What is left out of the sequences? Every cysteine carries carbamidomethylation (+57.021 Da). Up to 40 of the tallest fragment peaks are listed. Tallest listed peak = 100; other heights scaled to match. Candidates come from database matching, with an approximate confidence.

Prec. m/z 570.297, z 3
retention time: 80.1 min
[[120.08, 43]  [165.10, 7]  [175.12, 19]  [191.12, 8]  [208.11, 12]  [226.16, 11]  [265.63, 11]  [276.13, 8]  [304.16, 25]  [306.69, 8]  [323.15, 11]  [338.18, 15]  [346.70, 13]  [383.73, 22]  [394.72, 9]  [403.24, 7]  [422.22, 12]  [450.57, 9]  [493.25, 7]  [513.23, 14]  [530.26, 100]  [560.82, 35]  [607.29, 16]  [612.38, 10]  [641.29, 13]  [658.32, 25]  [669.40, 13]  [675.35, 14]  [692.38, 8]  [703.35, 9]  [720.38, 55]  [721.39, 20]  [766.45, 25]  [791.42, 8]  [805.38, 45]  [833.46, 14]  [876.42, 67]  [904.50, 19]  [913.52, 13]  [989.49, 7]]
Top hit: GQHVANLLAFQPEER
Confidence: 0.99
Modifications: none; Elemental formula: C75H117N23O23; Monoisotopic mass: 1707.8693 Da; Intensity explained: 65%; Protein: DNA gyrase subunit A (gyrA, P9WG47); Residues: 593-607; Organism: Mycobacterium tuberculosis; Order not shown by the fragments: G1-H3, P12-E13
Fragment matches:
y4: 530.26
y7: 876.42
b7: 720.38
y6: 805.38
imm. F: 120.08
y5: 658.32
y2: 304.16
b9: 904.50
y1: 175.12
b6: 607.29
b8: 833.46
y4-17: 513.23
y5-17: 641.29
b4: 422.22
y4^2: 265.63
b3: 323.15
internal FQ: 276.13
a7: 692.38
b5: 493.25
Another precursor seems to contribute: QPFPGPGLGIR (2+, m/z 569.82): y6 612.38, y7 669.40, y8 766.45, y9 913.52

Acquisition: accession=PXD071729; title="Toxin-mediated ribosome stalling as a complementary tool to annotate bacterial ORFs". The sample was obtained from Mycobacterium tuberculosis H37Rv. The digesting enzyme was trypsin. The spectra were recorded on Orbitrap Eclipse.